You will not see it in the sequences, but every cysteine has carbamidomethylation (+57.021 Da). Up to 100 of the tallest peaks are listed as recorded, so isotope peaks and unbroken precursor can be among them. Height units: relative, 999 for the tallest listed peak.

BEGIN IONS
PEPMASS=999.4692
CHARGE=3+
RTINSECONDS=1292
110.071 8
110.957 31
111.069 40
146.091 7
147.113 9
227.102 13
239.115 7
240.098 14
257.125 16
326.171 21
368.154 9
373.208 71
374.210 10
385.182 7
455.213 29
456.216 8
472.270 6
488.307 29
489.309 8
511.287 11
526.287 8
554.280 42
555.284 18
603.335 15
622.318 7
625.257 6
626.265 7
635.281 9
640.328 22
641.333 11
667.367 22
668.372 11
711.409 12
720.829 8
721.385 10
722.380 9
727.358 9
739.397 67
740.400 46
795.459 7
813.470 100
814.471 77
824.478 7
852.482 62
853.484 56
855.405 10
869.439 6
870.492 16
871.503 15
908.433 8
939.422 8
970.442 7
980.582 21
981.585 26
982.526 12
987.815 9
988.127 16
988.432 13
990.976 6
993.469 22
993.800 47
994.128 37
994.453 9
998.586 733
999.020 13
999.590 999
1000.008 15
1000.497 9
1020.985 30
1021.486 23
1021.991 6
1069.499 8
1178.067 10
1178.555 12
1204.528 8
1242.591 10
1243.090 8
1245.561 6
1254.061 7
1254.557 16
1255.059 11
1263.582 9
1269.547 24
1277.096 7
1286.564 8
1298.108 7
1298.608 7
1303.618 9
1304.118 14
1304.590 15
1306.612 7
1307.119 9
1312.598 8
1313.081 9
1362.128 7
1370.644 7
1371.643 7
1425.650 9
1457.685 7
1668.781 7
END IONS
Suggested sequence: QQQQESQVPEVHVEQQQQESQVPEK plus a sodium ion in place of a proton (+21.982 Da), site not determined
Reliability: strong
Next best: none in contention
Taxon: Bos taurus
Neutral mass: 2995.386 Da
Peaks accounted for: {"373.21": "y3", "993.80": "prec-NH3^3+", "994.13": "prec-NH3^3+ isotope", "1020.99": "y17^2+", "1021.49": "y17^2+ isotope", "993.47": "prec-H2O^3+", "326.17": "int(VPE)", "1254.56": "b21-NH3^2+", "257.13": "b2", "240.10": "b2-NH3", "1255.06": "b21-NH3^2+ isotope", "1242.59": "y21^2+", "1178.07": "y20^2+", "374.21": "y3 isotope", "368.15": "b3-NH3", "1307.12": "y22^2+ isotope", "1425.65": "b24^2+", "147.11": "y1", "994.45": "prec-NH3^3+ 2nd isotope", "110.07": "Imm-H", "720.83": "b12^2+", "1204.53": "b10", "939.42": "b8-NH3", "1243.09": "y21^2+ isotope", "1312.60": "b22^2+", "1286.56": "b11-NH3", "1370.64": "y23^2+", "1298.61": "y22-NH3^2+ isotope", "1362.13": "y23-NH3^2+", "385.18": "b3", "1457.69": "y12", "1306.61": "y22^2+", "1668.78": "b14", "239.12": "b2-H2O", "1298.11": "y22-NH3^2+", "1254.06": "b21-H2O^2+", "472.27": "y4", "1021.99": "y17^2+ 2nd isotope", "625.26": "b5-NH3"}

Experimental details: Organism(s): Bos taurus. The sample: strain: Holstein; material: rumen epithelium. Digested with trypsin. MS/MS on Q Exactive HF, fragmentation by HCD.